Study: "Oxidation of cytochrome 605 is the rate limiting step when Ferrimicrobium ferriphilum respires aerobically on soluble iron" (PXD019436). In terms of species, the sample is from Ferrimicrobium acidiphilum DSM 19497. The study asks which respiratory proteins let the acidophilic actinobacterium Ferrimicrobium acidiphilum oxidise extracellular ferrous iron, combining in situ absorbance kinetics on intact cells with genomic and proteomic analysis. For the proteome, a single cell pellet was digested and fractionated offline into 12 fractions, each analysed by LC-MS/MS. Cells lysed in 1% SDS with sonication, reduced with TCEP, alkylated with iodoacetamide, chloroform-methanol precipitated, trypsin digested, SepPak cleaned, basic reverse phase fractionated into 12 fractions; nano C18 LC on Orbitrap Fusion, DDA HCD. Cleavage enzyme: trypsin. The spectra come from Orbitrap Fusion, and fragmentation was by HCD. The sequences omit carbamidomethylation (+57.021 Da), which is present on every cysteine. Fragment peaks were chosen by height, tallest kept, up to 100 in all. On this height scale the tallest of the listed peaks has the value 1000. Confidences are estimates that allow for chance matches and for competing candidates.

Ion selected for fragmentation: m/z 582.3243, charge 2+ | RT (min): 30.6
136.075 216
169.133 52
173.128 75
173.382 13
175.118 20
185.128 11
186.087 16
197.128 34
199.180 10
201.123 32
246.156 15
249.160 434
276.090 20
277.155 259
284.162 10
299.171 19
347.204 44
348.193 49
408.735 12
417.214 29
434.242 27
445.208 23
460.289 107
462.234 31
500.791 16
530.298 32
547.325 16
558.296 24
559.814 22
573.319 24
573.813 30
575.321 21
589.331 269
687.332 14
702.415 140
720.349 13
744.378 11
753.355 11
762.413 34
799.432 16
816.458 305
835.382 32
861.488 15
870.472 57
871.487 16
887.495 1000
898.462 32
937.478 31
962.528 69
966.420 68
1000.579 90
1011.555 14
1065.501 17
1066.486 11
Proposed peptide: YLANLELTAR (0.99)
Mods: none
Monoisotopic mass: 1162.6346 Da
Backbone bonds with an ion: 9 of 9
Protein match: ATP-binding protein (FEAC_07720, A0A0D8FVM5)
Position in protein: 47-56
Species: Ferrimicrobium acidiphilum
Observed mass: 1162.634 Da
Order taken from the database: none
Labelled peaks: imm(Y) = 136.075, y1 = 175.118, internal LA = 185.128, internal AN = 186.087, y2 = 246.156, a2 = 249.160, b2 = 277.155, internal LAN = 299.171, y3 = 347.204, b3 = 348.193, y7++ = 408.735, a4 = 434.242, b4-NH3 = 445.208, y4 = 460.289, b4 = 462.234, y9++ = 500.791, a5 = 547.325, b5-NH3 = 558.296, precursor-H2O++ = 573.319, precursor-NH3++ = 573.813, b5 = 575.321, y5 = 589.331, b6-NH3 = 687.332, y6 = 702.415, b7-H2O = 799.432, y7 = 816.458, y8-NH3 = 870.472, y8 = 887.495, y9 = 1000.579